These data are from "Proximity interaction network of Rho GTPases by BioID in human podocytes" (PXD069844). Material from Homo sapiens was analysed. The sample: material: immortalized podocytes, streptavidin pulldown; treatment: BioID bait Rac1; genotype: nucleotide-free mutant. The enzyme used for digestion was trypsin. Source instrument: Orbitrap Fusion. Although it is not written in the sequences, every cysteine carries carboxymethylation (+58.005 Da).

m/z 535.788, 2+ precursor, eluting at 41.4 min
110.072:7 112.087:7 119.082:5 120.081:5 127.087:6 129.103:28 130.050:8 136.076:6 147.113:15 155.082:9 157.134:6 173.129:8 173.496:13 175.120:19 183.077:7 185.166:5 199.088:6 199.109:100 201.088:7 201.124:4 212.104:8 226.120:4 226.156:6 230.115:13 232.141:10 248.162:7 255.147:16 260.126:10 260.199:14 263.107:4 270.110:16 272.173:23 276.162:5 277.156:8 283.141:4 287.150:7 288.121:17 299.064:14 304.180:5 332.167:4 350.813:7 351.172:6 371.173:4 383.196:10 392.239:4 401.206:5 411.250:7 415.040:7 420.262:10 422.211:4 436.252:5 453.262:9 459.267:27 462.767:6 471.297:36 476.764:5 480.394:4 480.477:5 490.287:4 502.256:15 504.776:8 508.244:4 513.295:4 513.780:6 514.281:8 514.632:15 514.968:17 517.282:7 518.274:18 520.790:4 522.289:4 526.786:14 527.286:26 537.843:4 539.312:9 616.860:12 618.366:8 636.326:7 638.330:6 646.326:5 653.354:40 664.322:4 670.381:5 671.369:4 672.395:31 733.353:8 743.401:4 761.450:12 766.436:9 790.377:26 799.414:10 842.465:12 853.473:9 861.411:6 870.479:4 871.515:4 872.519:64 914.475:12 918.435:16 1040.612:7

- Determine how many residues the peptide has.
  Peptide length = 9 residues.

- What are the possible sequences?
  [Formyl]-TASLNQRPR, fairly high

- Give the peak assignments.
  175.120: y1, 272.173: y2, 670.381: y5, 392.239: y6++, 130.050: b1, 201.088: b2, 288.121: b3, 401.206: b4, 799.414: b7, 255.147: y2-NH3, 411.250: y3-NH3, 539.312: y4-NH3, 653.354: y5-NH3, 766.436: y6-NH3, 853.473: y7-NH3, 183.077: b2-H2O, 270.110: b3-H2O, 383.196: b4-H2O, 260.126: a3, 526.786: p-H2O++, 527.286: p-NH3++, 112.087: imm R-NH3

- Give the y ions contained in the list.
  y1, y2, y5 and y6.

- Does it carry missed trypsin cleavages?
  None present.